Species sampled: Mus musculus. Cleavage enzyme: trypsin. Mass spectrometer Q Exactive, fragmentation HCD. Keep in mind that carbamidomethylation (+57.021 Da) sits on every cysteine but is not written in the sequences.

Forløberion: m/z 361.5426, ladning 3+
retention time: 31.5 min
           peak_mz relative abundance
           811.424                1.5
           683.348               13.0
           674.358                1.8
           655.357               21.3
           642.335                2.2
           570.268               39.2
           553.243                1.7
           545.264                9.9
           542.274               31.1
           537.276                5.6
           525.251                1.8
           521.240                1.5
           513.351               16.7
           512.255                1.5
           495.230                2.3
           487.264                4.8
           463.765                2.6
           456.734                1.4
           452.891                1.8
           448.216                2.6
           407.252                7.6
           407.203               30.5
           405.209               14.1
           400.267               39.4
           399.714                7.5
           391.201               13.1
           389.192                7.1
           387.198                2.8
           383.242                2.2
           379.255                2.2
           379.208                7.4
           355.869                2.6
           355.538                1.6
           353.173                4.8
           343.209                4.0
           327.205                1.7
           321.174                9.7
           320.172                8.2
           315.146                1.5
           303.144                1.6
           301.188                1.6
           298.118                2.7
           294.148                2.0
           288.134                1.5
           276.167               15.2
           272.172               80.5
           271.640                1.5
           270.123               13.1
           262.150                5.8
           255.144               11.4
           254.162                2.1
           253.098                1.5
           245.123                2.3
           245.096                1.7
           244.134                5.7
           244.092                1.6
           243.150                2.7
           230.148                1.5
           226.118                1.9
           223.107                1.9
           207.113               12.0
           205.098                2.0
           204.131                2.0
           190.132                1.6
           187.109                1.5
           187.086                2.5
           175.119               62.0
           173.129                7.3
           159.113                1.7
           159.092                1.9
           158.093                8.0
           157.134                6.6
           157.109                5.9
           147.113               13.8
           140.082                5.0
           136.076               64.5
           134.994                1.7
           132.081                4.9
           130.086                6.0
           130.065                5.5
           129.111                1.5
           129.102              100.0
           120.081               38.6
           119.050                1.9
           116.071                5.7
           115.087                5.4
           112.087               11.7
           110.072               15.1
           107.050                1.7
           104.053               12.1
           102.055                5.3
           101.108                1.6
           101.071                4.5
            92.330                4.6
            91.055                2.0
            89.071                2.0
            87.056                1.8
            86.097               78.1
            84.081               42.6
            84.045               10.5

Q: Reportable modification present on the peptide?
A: Nope.

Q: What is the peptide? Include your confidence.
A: RYSYLKPR (high)

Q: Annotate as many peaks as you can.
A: 175.12 [y1]; 272.17 [y2]; 400.27 [y3]; 513.35 [y4]; 320.17 [b2]; 407.20 [b3]; 570.27 [b4]; 683.35 [b5]; 157.11 [y1-H2O]; 158.09 [y1-NH3]; 254.16 [y2-H2O]; 255.14 [y2-NH3]; 383.24 [y3-NH3]; 303.14 [b2-NH3]; 389.19 [b3-H2O]; 553.24 [b4-NH3]; 379.21 [a3]; 542.27 [a4]; 655.36 [a5]; 355.54 [precursor-H2O^3]; 355.87 [precursor-NH3^3]; 84.08 [imm K-NH3]; 86.10 [imm L/I]; 101.11 [imm K]; 112.09 [imm R-NH3]; 136.08 [imm Y]

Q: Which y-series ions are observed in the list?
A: y1, y2, y3 and y4.

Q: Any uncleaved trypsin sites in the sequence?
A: The chain stayed uncut after R1, which makes 1.

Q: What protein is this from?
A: ATP synthase F(0) complex subunit e, mitochondrial (Atp5me, Q06185), residues 29 to 36.

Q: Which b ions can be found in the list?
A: b2, b3, b4 and b5.